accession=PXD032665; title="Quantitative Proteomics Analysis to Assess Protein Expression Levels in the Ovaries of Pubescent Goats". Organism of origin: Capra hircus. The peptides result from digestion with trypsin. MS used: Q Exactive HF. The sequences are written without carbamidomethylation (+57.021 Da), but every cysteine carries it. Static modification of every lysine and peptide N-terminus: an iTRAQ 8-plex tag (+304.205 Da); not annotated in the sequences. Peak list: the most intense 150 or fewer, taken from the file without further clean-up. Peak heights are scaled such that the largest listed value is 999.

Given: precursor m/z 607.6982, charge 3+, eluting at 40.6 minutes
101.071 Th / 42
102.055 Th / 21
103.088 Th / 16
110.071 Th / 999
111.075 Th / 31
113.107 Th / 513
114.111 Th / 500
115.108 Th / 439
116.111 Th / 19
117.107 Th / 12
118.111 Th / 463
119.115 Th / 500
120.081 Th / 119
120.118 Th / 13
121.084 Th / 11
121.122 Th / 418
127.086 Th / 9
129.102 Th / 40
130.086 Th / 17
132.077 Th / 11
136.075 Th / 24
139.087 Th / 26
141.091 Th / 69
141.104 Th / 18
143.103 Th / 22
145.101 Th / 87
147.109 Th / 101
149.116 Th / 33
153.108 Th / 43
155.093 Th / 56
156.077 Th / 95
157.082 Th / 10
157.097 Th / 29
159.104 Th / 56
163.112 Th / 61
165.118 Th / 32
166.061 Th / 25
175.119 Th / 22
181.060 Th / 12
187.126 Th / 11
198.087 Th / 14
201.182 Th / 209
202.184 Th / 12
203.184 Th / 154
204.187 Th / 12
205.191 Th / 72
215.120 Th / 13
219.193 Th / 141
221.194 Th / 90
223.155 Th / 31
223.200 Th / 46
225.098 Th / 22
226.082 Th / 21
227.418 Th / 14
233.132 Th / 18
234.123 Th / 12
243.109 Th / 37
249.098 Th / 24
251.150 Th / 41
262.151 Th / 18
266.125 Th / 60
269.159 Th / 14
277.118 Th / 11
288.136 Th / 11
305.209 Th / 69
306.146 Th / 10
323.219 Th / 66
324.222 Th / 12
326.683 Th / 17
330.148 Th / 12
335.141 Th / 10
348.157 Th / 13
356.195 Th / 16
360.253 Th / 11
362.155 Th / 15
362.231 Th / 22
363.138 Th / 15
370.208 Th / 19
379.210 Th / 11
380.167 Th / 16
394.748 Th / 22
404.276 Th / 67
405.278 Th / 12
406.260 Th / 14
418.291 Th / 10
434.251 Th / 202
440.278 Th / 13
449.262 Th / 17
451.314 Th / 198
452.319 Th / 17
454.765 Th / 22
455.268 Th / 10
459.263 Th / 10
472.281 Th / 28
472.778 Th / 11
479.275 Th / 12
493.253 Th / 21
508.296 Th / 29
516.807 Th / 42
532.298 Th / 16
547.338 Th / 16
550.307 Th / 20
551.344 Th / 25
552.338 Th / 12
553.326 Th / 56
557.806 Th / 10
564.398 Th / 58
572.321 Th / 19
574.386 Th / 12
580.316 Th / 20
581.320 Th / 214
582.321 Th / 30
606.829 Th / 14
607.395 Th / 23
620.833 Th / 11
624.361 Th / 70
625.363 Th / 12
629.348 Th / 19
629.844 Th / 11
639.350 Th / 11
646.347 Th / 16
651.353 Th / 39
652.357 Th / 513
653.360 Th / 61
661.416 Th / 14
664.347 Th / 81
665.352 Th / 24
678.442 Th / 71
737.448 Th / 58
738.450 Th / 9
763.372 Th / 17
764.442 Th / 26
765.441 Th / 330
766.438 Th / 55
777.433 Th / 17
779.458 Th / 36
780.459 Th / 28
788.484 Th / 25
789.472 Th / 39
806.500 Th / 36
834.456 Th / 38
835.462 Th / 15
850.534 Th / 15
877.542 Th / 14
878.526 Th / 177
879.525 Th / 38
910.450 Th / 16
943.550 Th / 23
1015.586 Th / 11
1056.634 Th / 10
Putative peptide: EFAILHQNLK 99%
PTMs: only the fixed ones | Monoisotopic mass: 1820.0770 Da | Intensity explained: 69% | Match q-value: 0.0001 | Residues the ladder does not order: none
Matched peaks: 451.314 -> y_1 | 564.398 -> y_2 | 678.442 -> y_3 | 806.500 -> y_4 | 943.550 -> y_5 | 472.281 -> y_5^2 | 1056.634 -> y_6 | 434.251 -> b_1 | 581.320 -> b_2 | 652.357 -> b_3 | 765.441 -> b_4 | 878.526 -> b_5 | 1015.586 -> b_6 | 508.296 -> b_6^2 | 572.321 -> b_7^2 | 629.348 -> b_8^2 | 661.416 -> y_3-17 | 788.484 -> y_4-18 | 789.472 -> y_4-17 | 620.833 -> b_8-17^2 | 406.260 -> a_1 | 553.326 -> a_2 | 624.361 -> a_3 | 737.448 -> a_4 | 850.534 -> a_5 | 223.155 -> LH-28 internal | 243.109 -> QN internal | 251.150 -> LH internal | 266.125 -> HQ internal | 380.167 -> HQN internal | 101.071 -> imm(Q) | 102.055 -> imm(E) | 110.071 -> imm(H) | 305.209 -> cleaved tag | 113.107 -> reporter ion | 114.111 -> reporter ion | 115.108 -> reporter ion | 116.111 -> reporter ion | 117.107 -> reporter ion | 118.111 -> reporter ion | 119.115 -> reporter ion | 120.118 -> reporter ion | 121.122 -> reporter ion | 111.075 -> imm(H) M+1 | 452.319 -> y_1 M+1 | 472.778 -> y_5^2 M+1 | 582.321 -> b_2 M+1 | 625.363 -> a_3 M+1 | 629.844 -> b_8^2 M+1 | 653.360 -> b_3 M+1 | 738.450 -> a_4 M+1 | 766.438 -> b_4 M+1 | 879.525 -> b_5 M+1